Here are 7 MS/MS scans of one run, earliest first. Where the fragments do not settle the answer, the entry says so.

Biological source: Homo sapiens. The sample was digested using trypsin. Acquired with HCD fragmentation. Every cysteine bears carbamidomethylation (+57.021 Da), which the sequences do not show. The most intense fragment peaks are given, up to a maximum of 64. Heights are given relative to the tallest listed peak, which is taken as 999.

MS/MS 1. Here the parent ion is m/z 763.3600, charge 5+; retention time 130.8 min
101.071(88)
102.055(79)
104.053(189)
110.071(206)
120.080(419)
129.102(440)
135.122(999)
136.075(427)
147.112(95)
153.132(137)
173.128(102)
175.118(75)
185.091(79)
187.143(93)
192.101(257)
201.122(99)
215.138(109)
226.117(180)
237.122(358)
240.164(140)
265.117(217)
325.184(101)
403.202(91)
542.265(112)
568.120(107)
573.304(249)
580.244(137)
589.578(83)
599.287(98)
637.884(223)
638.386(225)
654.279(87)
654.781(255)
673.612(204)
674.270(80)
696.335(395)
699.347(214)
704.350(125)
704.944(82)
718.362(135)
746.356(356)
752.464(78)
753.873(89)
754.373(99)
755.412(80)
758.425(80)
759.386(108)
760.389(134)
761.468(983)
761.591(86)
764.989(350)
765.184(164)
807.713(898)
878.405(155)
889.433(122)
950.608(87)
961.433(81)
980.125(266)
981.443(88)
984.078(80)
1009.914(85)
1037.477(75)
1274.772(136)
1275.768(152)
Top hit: RQQEGFKGTFPDAREQEIRMGQMAMGGAMGINNR at M+1 65%; RQQEGFKGTFPDAREQEIRMGQ[Deamidated]MAMGGAMGINNR 15%; RQQEGFKGTFPDAREQ[Deamidated]EIRMGQMAMGGAMGINNR 10%
Protein: Non-POU domain-containing octamer-binding protein (NONO, Q15233) | Residues: 365-398 | Neutral mass: 3811.764 Da (M+1 peak)
Marked peaks for the first candidate:
101.071(88) = Imm-Q
102.055(79) = Imm-E
104.053(189) = Imm-M
110.071(206) = ?
120.080(419) = Imm-F
129.102(440) = ?
135.122(999) = ?
136.075(427) = ?
147.112(95) = ?
153.132(137) = ?
173.128(102) = ?
175.118(75) = y1
185.091(79) = ?
187.143(93) = ?
192.101(257) = ?
201.122(99) = ?
215.138(109) = ?
226.117(180) = ?
237.122(358) = ?
240.164(140) = ?
265.117(217) = ?
325.184(101) = ?
403.202(91) = y3
542.265(112) = b4
568.120(107) = ?
573.304(249) = y5
580.244(137) = ?
589.578(83) = ?
599.287(98) = b5
637.884(223) = ?
638.386(225) = ?
654.279(87) = ?
654.781(255) = ?
673.612(204) = ?
674.270(80) = ?
696.335(395) = b12 2+
699.347(214) = ?
704.350(125) = y6
704.944(82) = ?
718.362(135) = a6
746.356(356) = b6
752.464(78) = ?
753.873(89) = ?
754.373(99) = ?
755.412(80) = ?
758.425(80) = ?
759.386(108) = ?
760.389(134) = ?
761.468(983) = ?
761.591(86) = ?
764.989(350) = ?
765.184(164) = ?
807.713(898) = y22 3+
878.405(155) = y24 3+
889.433(122) = y9
950.608(87) = ?
961.433(81) = ?
980.125(266) = y27 3+
981.443(88) = ?
984.078(80) = ?
1009.914(85) = ?
1037.477(75) = ?
1274.772(136) = ?
1275.768(152) = ?

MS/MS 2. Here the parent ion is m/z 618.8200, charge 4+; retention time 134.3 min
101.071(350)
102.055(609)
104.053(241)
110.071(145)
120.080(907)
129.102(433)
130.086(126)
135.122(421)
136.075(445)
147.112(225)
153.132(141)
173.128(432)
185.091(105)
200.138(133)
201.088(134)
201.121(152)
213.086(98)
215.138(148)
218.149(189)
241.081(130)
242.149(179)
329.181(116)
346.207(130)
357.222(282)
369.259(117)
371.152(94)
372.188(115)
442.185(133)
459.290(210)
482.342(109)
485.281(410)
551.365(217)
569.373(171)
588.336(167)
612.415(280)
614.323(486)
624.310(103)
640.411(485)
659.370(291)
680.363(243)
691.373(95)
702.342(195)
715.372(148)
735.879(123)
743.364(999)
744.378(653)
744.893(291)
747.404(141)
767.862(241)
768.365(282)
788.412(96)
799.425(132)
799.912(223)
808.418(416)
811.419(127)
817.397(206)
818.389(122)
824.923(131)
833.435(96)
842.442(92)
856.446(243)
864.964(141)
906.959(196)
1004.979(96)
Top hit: RSIQEELQQLRQSSEAEIQAK at M+1 90%
Protein: Plectin (PLEC, Q15149) | Residues: 1553-1573 | Neutral mass: 2471.251 Da (M+1 peak) | Order not fixed by the main ion series: R1-I3, L10-R11, Q12-S14
Marked peaks:
101.071(350) = Imm-Q
102.055(609) = Imm-E
104.053(241) = ?
110.071(145) = ?
120.080(907) = ?
129.102(433) = y1-H2O
130.086(126) = y1-NH3
135.122(421) = ?
136.075(445) = ?
147.112(225) = y1
153.132(141) = ?
173.128(432) = ?
185.091(105) = ?
200.138(133) = y2-H2O
201.088(134) = ?
201.121(152) = y2-NH3
213.086(98) = ?
215.138(148) = ?
218.149(189) = y2
241.081(130) = ?
242.149(179) = ?
329.181(116) = y3-NH3
346.207(130) = y3
357.222(282) = b3
369.259(117) = ?
371.152(94) = ?
372.188(115) = b6 2+
442.185(133) = ?
459.290(210) = y4
482.342(109) = ?
485.281(410) = b4
551.365(217) = ?
569.373(171) = ?
588.336(167) = y5
612.415(280) = ?
614.323(486) = b5
624.310(103) = ?
640.411(485) = ?
659.370(291) = y6
680.363(243) = y12 2+
691.373(95) = b11 2+
702.342(195) = ?
715.372(148) = a6
735.879(123) = y13-NH3 2+
743.364(999) = b6
744.378(653) = ?
744.893(291) = ?
747.404(141) = ?
767.862(241) = ?
768.365(282) = ?
788.412(96) = y7
799.425(132) = ?
799.912(223) = y14-NH3 2+
808.418(416) = y14 2+
811.419(127) = ?
817.397(206) = ?
818.389(122) = ?
824.923(131) = ?
833.435(96) = b14-H2O 2+
842.442(92) = b14 2+
856.446(243) = b7
864.964(141) = y15 2+
906.959(196) = b15 2+
1004.979(96) = ?

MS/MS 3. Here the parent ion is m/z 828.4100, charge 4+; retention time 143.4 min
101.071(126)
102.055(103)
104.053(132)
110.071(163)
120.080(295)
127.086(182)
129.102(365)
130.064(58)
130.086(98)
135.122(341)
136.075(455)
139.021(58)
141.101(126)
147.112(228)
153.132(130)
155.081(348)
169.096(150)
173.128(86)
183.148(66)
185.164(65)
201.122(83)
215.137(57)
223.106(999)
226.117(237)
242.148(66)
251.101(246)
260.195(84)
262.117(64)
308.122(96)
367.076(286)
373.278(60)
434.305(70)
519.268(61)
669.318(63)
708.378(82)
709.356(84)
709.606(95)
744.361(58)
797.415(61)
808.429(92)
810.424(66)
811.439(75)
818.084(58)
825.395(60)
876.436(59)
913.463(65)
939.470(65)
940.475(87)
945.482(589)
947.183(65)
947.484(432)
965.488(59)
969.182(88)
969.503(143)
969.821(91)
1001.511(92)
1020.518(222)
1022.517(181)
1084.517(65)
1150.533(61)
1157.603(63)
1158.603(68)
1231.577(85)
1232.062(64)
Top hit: SYGPAPGAGHVQEESNLSLQALESRQDDILK at M+1 80%
Neutral mass: 3309.611 Da (M+1 peak)
Marked peaks:
101.071(126) = Imm-Q
102.055(103) = Imm-E
104.053(132) = ?
110.071(163) = Imm-H
120.080(295) = ?
127.086(182) = ?
129.102(365) = y1-H2O
130.064(58) = ?
130.086(98) = y1-NH3
135.122(341) = ?
136.075(455) = Imm-Y
139.021(58) = ?
141.101(126) = ?
147.112(228) = y1
153.132(130) = ?
155.081(348) = ?
169.096(150) = ?
173.128(86) = ?
183.148(66) = ?
185.164(65) = ?
201.122(83) = ?
215.137(57) = ?
223.106(999) = a2
226.117(237) = int. GPA
242.148(66) = ?
251.101(246) = b2
260.195(84) = y2
262.117(64) = ?
308.122(96) = b3
367.076(286) = ?
373.278(60) = y3
434.305(70) = ?
519.268(61) = int. PGAGHV
669.318(63) = ?
708.378(82) = y12 2+
709.356(84) = ?
709.606(95) = ?
744.361(58) = ?
797.415(61) = ?
808.429(92) = y14 2+
810.424(66) = ?
811.439(75) = ?
818.084(58) = ?
825.395(60) = ?
876.436(59) = ?
913.463(65) = ?
939.470(65) = ?
940.475(87) = ?
945.482(589) = y26 3+
947.183(65) = ?
947.484(432) = ?
965.488(59) = ?
969.182(88) = ?
969.503(143) = ?
969.821(91) = ?
1001.511(92) = y28 3+
1020.518(222) = y29 3+
1022.517(181) = ?
1084.517(65) = ?
1150.533(61) = ?
1157.603(63) = ?
1158.603(68) = ?
1231.577(85) = ?
1232.062(64) = ?

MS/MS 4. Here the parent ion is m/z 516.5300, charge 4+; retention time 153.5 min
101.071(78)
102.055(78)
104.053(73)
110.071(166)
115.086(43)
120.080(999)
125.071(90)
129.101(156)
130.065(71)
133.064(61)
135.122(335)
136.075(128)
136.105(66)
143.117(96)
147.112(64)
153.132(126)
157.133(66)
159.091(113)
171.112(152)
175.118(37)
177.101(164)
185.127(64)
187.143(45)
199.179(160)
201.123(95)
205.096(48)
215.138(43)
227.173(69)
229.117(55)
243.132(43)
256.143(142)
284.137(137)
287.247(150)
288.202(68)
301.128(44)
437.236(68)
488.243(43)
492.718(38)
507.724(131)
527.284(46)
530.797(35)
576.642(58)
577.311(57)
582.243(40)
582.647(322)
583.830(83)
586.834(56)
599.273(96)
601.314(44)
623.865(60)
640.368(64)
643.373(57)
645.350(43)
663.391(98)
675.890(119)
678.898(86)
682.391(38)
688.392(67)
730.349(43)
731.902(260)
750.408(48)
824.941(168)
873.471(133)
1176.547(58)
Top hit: LDAGNQLALIEELHKEIR at M+1 35%; LDAGN[Deamidated]QLALIEELHKEIR 35%; LDAGNQ[Deamidated]LALIEELHKEIR 20%
Protein: Stalled ribosome sensor GCN1 (GCN1, Q92616) | Residues: 2223-2240 | Neutral mass: 2062.091 Da (M+1 peak)
Marked peaks for the first candidate:
101.071(78) = Imm-Q
102.055(78) = Imm-E
104.053(73) = ?
110.071(166) = Imm-H
115.086(43) = ?
120.080(999) = ?
125.071(90) = ?
129.101(156) = ?
130.065(71) = ?
133.064(61) = ?
135.122(335) = ?
136.075(128) = ?
136.105(66) = ?
143.117(96) = ?
147.112(64) = ?
153.132(126) = ?
157.133(66) = ?
159.091(113) = ?
171.112(152) = ?
175.118(37) = y1
177.101(164) = ?
185.127(64) = ?
187.143(45) = ?
199.179(160) = ?
201.123(95) = a2
205.096(48) = ?
215.138(43) = ?
227.173(69) = ?
229.117(55) = b2
243.132(43) = ?
256.143(142) = ?
284.137(137) = ?
287.247(150) = ?
288.202(68) = y2
301.128(44) = ?
437.236(68) = ?
488.243(43) = ?
492.718(38) = ?
507.724(131) = ?
527.284(46) = y8 2+
530.797(35) = ?
576.642(58) = ?
577.311(57) = ?
582.243(40) = b6-NH3
582.647(322) = ?
583.830(83) = y9 2+
586.834(56) = ?
599.273(96) = b6
601.314(44) = ?
623.865(60) = ?
640.368(64) = y10 2+
643.373(57) = ?
645.350(43) = ?
663.391(98) = ?
675.890(119) = y11 2+
678.898(86) = ?
682.391(38) = y5
688.392(67) = ?
730.349(43) = ?
731.902(260) = ?
750.408(48) = ?
824.941(168) = ?
873.471(133) = y15-NH3 2+
1176.547(58) = ?

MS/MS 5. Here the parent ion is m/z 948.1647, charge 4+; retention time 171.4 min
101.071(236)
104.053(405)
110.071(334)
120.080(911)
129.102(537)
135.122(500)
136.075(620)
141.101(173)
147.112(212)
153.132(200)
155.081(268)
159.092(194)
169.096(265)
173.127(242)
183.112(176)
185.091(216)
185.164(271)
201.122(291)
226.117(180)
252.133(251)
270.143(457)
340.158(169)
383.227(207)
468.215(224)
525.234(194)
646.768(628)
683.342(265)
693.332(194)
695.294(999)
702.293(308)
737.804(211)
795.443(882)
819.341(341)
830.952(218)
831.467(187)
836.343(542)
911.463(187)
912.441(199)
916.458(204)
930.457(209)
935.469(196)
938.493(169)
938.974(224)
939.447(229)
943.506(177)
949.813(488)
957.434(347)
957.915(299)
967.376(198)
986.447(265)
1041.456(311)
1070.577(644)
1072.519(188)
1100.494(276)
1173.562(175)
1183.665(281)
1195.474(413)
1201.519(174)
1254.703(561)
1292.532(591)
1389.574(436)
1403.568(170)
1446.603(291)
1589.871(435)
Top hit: MGDMGPRGAINMGDAFSPAPAGNQGPPPMMGMNMNNR 90%
Protein: Paraspeckle component 1 (PSPC1, Q8WXF1) | Residues: 393-429 | Neutral mass: 3788.630 Da | Order not fixed by the main ion series: M1-I10, M12-D14, F16-S17, P18-Q24, P28-M29, G31-R37
Marked peaks:
101.071(236) = Imm-Q
104.053(405) = Imm-M
110.071(334) = ?
120.080(911) = Imm-F
129.102(537) = ?
135.122(500) = ?
136.075(620) = ?
141.101(173) = ?
147.112(212) = ?
153.132(200) = ?
155.081(268) = ?
159.092(194) = ?
169.096(265) = ?
173.127(242) = ?
183.112(176) = ?
185.091(216) = ?
185.164(271) = ?
201.122(291) = ?
226.117(180) = int. PAG
252.133(251) = int. GPP
270.143(457) = ?
340.158(169) = int. PAGN
383.227(207) = ?
468.215(224) = int. PAGNQ
525.234(194) = ?
646.768(628) = y11 2+
683.342(265) = ?
693.332(194) = ?
695.294(999) = y12 2+
702.293(308) = b14 2+
737.804(211) = b15 2+
795.443(882) = ?
819.341(341) = ?
830.952(218) = ?
831.467(187) = ?
836.343(542) = y7
911.463(187) = ?
912.441(199) = ?
916.458(204) = ?
930.457(209) = ?
935.469(196) = ?
938.493(169) = ?
938.974(224) = ?
939.447(229) = ?
943.506(177) = ?
949.813(488) = ?
957.434(347) = ?
957.915(299) = ?
967.376(198) = y8
986.447(265) = b10
1041.456(311) = y20 2+
1070.577(644) = ?
1072.519(188) = ?
1100.494(276) = b11
1173.562(175) = ?
1183.665(281) = ?
1195.474(413) = y10
1201.519(174) = ?
1254.703(561) = ?
1292.532(591) = y11
1389.574(436) = y12
1403.568(170) = b14
1446.603(291) = y13
1589.871(435) = ?

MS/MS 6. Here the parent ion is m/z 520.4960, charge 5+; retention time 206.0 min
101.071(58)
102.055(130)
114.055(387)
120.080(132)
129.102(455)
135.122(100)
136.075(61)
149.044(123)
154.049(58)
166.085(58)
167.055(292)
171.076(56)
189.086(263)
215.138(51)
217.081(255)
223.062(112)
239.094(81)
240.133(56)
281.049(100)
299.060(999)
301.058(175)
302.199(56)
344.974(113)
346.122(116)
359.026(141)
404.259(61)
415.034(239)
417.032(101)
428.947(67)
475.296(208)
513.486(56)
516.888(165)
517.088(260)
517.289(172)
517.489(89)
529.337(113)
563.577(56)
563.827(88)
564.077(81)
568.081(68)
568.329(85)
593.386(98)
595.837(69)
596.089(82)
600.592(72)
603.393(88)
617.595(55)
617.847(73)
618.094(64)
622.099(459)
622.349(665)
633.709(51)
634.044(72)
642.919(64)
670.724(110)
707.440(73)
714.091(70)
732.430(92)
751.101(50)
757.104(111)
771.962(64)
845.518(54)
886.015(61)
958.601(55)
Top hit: [Acetyl]-ASEELQKDLEEVKVLLEKATRK 90%
Protein: Calcyclin-binding protein (CACYBP, Q9HB71) | Residues: 2-23 | Neutral mass: 2597.444 Da | Order not fixed by the main ion series: S2-E3, L5-Q6, D8-L9, T20-K22
Marked peaks:
101.071(58) = Imm-Q
102.055(130) = Imm-E
114.055(387) = b1
120.080(132) = ?
129.102(455) = y1-H2O
135.122(100) = ?
136.075(61) = ?
149.044(123) = ?
154.049(58) = ?
166.085(58) = ?
167.055(292) = ?
171.076(56) = ?
189.086(263) = ?
215.138(51) = ?
217.081(255) = ?
223.062(112) = ?
239.094(81) = ?
240.133(56) = ?
281.049(100) = ?
299.060(999) = ?
301.058(175) = ?
302.199(56) = y5 2+
344.974(113) = ?
346.122(116) = int. SEE
359.026(141) = ?
404.259(61) = y3
415.034(239) = ?
417.032(101) = ?
428.947(67) = y11 3+
475.296(208) = y4
513.486(56) = ?
516.888(165) = parent-H2O 5+
517.088(260) = parent-NH3 5+
517.289(172) = parent-NH3 5+ M+1
517.489(89) = parent-NH3 5+ M+2
529.337(113) = y9 2+
563.577(56) = ?
563.827(88) = ?
564.077(81) = ?
568.081(68) = ?
568.329(85) = ?
593.386(98) = y10 2+
595.837(69) = ?
596.089(82) = ?
600.592(72) = ?
603.393(88) = y5
617.595(55) = ?
617.847(73) = ?
618.094(64) = ?
622.099(459) = ?
622.349(665) = ?
633.709(51) = y16 3+
634.044(72) = y16 3+ M+1
642.919(64) = y11 2+
670.724(110) = ?
707.440(73) = y12 2+
714.091(70) = y18 3+
732.430(92) = y6
751.101(50) = ?
757.104(111) = y19 3+
771.962(64) = y13 2+
845.518(54) = y7
886.015(61) = y15 2+
958.601(55) = y8

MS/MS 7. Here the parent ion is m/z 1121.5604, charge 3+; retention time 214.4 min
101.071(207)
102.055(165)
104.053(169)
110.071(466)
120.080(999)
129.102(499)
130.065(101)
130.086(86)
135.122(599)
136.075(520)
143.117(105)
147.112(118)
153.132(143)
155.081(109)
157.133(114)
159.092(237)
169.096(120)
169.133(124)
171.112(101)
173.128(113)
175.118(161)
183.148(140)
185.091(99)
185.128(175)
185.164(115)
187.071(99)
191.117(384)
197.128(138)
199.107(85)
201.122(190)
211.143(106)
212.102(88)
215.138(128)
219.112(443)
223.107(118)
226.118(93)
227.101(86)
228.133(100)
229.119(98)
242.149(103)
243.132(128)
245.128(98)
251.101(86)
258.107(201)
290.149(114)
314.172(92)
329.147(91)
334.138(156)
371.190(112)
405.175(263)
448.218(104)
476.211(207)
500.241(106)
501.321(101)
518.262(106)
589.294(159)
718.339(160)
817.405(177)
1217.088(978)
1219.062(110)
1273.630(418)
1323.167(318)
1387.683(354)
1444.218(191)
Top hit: AFADALEVIPMALSENSGMNPIQTMTEVRAR 90%
Protein: T-complex protein 1 subunit epsilon (CCT5, P48643) | Residues: 450-480 | Neutral mass: 3361.659 Da | Order not fixed by the main ion series: A1-F2, P10-E27, V28-A30
Marked peaks:
101.071(207) = Imm-Q
102.055(165) = Imm-E
104.053(169) = Imm-M
110.071(466) = ?
120.080(999) = Imm-F
129.102(499) = ?
130.065(101) = ?
130.086(86) = ?
135.122(599) = ?
136.075(520) = ?
143.117(105) = ?
147.112(118) = ?
153.132(143) = ?
155.081(109) = ?
157.133(114) = int. AL-CO
159.092(237) = ?
169.096(120) = ?
169.133(124) = ?
171.112(101) = ?
173.128(113) = int. LS-CO
175.118(161) = y1
183.148(140) = int. IP-CO
185.091(99) = ?
185.128(175) = int. AL
185.164(115) = ?
187.071(99) = int. AD
191.117(384) = a2
197.128(138) = ?
199.107(85) = ?
201.122(190) = int. LS
211.143(106) = int. IP
212.102(88) = int. NP
215.138(128) = int. LE-CO
219.112(443) = b2
223.107(118) = ?
226.118(93) = ?
227.101(86) = ?
228.133(100) = ?
229.119(98) = int. EV
242.149(103) = int. IQ
243.132(128) = int. LE
245.128(98) = ?
251.101(86) = ?
258.107(201) = int. ADA
290.149(114) = b3
314.172(92) = int. ALE
329.147(91) = ?
334.138(156) = int. FAD
371.190(112) = int. ADAL
405.175(263) = b4
448.218(104) = a5
476.211(207) = b5
500.241(106) = ?
501.321(101) = y4
518.262(106) = ?
589.294(159) = b6
718.339(160) = b7
817.405(177) = b8
1217.088(978) = y22 2+
1219.062(110) = ?
1273.630(418) = y23 2+
1323.167(318) = y24 2+
1387.683(354) = y25 2+
1444.218(191) = y26 2+